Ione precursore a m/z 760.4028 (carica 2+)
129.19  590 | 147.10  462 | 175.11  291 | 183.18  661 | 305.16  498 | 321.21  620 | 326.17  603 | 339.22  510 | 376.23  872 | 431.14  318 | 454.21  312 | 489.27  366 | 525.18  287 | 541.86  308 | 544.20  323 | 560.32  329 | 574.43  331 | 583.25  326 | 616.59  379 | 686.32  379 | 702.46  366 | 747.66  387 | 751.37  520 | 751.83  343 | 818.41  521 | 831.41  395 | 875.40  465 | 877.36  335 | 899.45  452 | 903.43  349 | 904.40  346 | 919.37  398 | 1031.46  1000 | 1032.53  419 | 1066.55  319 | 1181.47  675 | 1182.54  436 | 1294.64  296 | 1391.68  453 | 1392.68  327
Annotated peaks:
* 147.10 = y1
* 305.16 = y3
* 376.23 = y4
* 489.27 = y5
* 560.32 = y6
* 818.41 = y8
* 919.37 = y9
* 1066.55 = y10
* 1181.47 = y11
* 1294.64 = y12
* 1391.68 = y13
* 339.22 = b3
* 454.21 = b4
* 702.46 = b6
* 831.41 = b7
* 1031.46 = b9
* 321.21 = b3-H2O
* 583.25 = b5-H2O
* 525.18 = y10-H2O++ or y10-NH3++
* 751.37 = p-H2O++
* 1032.53 = b9 13C
* 1182.54 = y11 13C
* 1392.68 = y13 13C
Possible peptides:
1. KPIDFTEEAIASAK	0.99
Mods: none | Molecular formula: C68H110N16O23 | Precursor error: -1.3 ppm | Matched intensity: 61% | Cleavages seen: 12 of 13 | Source protein: Cysteine--tRNA ligase (cysS, Q10XJ9) | Protein positions: 307-320 | Species: Trichodesmium erythraeum | Precursor neutral mass: 1518.791 Da

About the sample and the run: This one is from Trichodesmium erythraeum IMS101. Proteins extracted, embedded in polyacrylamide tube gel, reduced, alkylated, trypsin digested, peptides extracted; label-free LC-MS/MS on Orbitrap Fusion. The sample: strain: IMS101. The sample was digested using trypsin. Note that the instrument was Orbitrap Fusion. Fragment m/z values are accurate only to about 0.5.